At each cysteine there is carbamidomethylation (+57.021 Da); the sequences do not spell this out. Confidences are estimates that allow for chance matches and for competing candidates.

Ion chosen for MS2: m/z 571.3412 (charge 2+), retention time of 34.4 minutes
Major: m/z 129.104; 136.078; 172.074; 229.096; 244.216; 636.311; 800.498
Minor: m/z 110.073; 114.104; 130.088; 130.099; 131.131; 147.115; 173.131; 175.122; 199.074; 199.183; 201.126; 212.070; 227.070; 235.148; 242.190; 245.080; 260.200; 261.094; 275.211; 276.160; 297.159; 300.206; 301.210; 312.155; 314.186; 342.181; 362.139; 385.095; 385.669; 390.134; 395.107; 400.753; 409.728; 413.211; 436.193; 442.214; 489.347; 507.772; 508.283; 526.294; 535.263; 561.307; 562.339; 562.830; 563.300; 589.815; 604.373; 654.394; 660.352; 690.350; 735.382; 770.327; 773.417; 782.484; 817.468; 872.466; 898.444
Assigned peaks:
y1 147.115
y2 275.211
y4 489.347
y5 604.373
y7 800.498
y7^2 400.753
b2 172.074
b3 229.096
b4 342.181
y1-18 129.104
y1-17 130.088
y7-18 782.484
b3-17 212.070
b7-17 636.311
a4 314.186
precursor-18^2 562.339
precursor-17^2 562.830
int(LK) 242.190
int(PVDT) 413.211
int(PVDTL) 526.294
int(PVDTLK) 654.394
ID: NGGIPVDTLKK
Estimated probability: 0.99
Modified residues: none
Monoisotopic mass: 1140.6503 Da
Precursor error: +15.4 ppm
Matched intensity: 52%
Backbone bonds with an ion: 7 of 10
Protein match: DNA topoisomerase 4 subunit B (parE, A0AAW9K0Z8)
Position in protein: 149-159
Residues the ladder does not order: N1-G2, P5-V6, T8-L9
Probably mixed in: EDYVTVCEK, 2+, precursor 571.77. Ions: b2 245.080, y2 276.160, y3 436.193, y4 535.263, y6 735.382, y7 898.444

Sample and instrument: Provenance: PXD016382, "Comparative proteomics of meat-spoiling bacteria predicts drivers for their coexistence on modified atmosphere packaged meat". The proteins underwent trypsin digestion. For these measurements the instrument was Q Exactive HF-X and fragmentation was done by HCD.